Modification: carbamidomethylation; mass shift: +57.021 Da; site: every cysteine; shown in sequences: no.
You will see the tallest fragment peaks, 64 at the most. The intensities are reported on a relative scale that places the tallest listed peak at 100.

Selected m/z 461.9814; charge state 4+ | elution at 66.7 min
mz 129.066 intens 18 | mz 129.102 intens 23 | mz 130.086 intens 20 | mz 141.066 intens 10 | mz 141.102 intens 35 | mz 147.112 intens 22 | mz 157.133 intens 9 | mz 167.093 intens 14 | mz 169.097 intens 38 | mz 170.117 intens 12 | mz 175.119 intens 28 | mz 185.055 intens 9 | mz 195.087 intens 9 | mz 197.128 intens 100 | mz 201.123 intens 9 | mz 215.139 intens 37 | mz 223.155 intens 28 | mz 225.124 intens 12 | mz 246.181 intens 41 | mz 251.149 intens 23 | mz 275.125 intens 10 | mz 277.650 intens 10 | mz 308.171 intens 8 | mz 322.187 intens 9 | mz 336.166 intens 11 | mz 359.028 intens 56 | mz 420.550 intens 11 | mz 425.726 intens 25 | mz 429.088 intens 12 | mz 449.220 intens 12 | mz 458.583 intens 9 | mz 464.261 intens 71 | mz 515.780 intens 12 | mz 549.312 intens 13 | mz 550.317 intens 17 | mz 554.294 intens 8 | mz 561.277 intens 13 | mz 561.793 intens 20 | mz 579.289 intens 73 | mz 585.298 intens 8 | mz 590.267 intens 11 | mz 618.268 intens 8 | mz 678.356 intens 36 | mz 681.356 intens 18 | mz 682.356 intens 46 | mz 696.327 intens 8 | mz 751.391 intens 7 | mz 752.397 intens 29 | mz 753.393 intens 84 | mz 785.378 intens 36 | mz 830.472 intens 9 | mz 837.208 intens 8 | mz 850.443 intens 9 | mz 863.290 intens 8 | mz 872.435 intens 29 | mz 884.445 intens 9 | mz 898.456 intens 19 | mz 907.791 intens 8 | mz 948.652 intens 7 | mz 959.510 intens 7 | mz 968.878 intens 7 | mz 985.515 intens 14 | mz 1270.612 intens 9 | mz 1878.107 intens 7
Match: ELDDIHHIGHVDAAFR
Probability: 0.99
Runners-up: none
Elemental formula: C81H121N25O25
Share of listed intensity explained: 27%
Backbone bonds with an ion: 9 of 15
From protein: Hemopexin (hpxb, A0A671UCQ0)
Protein positions: 81-96
Organism: Sparus aurata
Stretches of unproven order: E1-I5, G9-H10
Peak identities: y1 (175.119); y2 (322.187); y4 (464.261); y5 (579.289); y6 (678.356); y8 (872.435); y9 (985.515); y10^2 (561.793); y11^3 (420.550); y5-H2O (561.277); b2-H2O (225.124); a2 (215.139); int HIG (308.171)

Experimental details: The origin of the sample is Sparus aurata. Recorded for this sample: material: liver; trial: overcrowding; time: 54 days. The digest was prepared with trypsin. Measured on Q Exactive.